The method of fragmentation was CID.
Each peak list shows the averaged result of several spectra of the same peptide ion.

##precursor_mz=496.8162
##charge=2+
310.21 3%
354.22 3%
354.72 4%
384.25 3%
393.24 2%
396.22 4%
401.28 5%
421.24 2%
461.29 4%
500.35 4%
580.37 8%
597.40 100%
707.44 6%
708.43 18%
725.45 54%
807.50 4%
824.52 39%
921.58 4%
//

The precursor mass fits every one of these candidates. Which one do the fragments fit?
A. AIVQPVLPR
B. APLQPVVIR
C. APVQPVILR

APVQPVILR, labeled C. b and y ions matched to peaks: 2 for A, 3 for B and 8 for C.

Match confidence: 0.99
Identified fragments:
int. PVI: 310.21
y3-NH3: 384.25
b4: 396.22
y3: 401.28
y8²⁺: 461.29
y4: 500.35
y5-NH3: 580.37
y5: 597.40
y6-NH3: 708.43
y6: 725.45
y7-NH3: 807.50
y7: 824.52
y8: 921.58